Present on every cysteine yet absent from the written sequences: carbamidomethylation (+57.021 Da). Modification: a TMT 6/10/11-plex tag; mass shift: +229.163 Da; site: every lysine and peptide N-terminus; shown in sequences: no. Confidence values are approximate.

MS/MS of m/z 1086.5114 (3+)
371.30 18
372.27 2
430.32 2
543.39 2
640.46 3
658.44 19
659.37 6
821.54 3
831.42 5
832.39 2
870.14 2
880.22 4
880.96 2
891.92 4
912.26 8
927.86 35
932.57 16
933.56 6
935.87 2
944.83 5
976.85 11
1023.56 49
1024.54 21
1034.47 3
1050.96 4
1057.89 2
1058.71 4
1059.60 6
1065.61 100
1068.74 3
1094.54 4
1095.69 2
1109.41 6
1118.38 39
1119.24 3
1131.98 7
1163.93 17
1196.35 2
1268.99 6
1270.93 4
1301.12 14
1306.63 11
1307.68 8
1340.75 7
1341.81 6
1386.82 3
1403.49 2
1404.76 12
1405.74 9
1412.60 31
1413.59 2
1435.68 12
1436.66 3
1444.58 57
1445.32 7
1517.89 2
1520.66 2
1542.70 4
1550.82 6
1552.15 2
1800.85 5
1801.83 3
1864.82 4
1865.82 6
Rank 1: AEIDYSDAPDEFRDPLM(+15.99)DTLMTDPVR
P(correct): 99%
Not ruled out: none close
Theoretical neutral mass: 3256.5107 Da | Backbone bonds with an ion: 13 of 25 | Protein match: Ubiquitin conjugation factor E4 B (UBE4B, O95155) | Measured neutral mass: 3256.512 Da | Order not fixed by the main ion series: A1-E2, S6-D7, P9-D10, F12-R13, P15-D18, L20-D23, P24-R26
Fragment assignments:
371.30 y3+
372.27 y3+ isotope
430.32 b2+
543.39 b3+
640.46 b4-H2O+
658.44 b4+
659.37 b4+ isotope
821.54 b5+
831.42 y7+
832.39 y7+ isotope
870.14 b13++
912.26 y15++
927.86 b14++
932.57 y8+
933.56 y8+ isotope
976.85 y16++
1023.56 b7+
1024.54 b7+ isotope
1094.54 b8+
1095.69 b8+ isotope
1118.38 y19++
1163.93 b18++
1306.63 b10+
1404.76 y12+
1405.74 y12+ isotope
1435.68 b11+
1436.66 b11+ isotope
1444.58 b23++

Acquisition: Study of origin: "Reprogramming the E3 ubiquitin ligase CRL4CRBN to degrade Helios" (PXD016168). The specimen is from Homo sapiens. Recorded for this sample: run type: fraction series; strain: Jurkat; material: cells; health: T-cell acute lymphoblastic leukemia cell line; time: 4 hours; tmt channels: vehicle (DMSO) x3, ALV1 1 µM, ALV2 1 µM; fraction: 24. For digestion, trypsin was used. Fragmentation was carried out by CID, with Orbitrap Fusion Lumos as the instrument. Fragment tolerance: 0.5 m/z.